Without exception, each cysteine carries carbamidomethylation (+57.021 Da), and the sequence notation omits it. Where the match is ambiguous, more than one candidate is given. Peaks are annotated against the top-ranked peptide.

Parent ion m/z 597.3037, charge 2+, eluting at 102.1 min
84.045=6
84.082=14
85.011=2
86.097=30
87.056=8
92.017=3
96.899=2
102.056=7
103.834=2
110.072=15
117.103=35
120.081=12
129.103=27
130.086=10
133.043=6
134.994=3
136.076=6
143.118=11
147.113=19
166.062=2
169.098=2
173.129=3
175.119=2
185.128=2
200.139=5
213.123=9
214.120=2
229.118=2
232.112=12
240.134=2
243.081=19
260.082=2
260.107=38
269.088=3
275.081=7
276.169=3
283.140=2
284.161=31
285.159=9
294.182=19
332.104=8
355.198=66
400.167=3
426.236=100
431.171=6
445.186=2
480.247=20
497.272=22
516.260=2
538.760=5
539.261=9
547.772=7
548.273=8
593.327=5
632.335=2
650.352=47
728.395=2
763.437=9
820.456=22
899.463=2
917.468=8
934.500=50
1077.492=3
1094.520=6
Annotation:
- y1 +K, 147.11
- y2 +F, 294.18
- y4 +GE, 480.25
- y5 +I, 593.33
- y6 +G, 650.35
- y7 +I, 763.44
- y8 +G, 820.46
- y9 +N, 934.50
- y10++ +C, 547.77
- b2 +VC, 260.11
- b4 +NG, 431.17
- y1-H2O, 129.10
- y1-NH3, 130.09
- y2-H2O, 276.17
- y9-NH3, 917.47
- y10-H2O++, 538.76
- y10-NH3++, 539.26
- a2, 232.11
- internal CN, 275.08
- internal CNG, 332.10
- internal CNGI, 445.19
- Imm-E-H2O, 84.05
- Imm-K-NH3, 84.08
- Imm-L/I, 86.10
- Imm-N, 87.06
- Imm-E, 102.06
- Imm-F, 120.08
- Imm-C(cam), 133.04
- y10++ isotope, 548.27
Proposed sequence: VCNGIGIGEFK (99%)
Calculated mass: 1192.5910 Da | Explained intensity: 52% | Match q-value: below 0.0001 | Measured neutral mass: 1192.593 Da

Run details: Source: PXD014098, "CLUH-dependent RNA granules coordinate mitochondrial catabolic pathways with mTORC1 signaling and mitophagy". The sample under study is from Mus musculus. Experimental condition: material: primary hepatocytes; genotype: liver-specific Cluh knockout. Cleavage enzyme: trypsin. How were the spectra acquired? On Q Exactive, using HCD.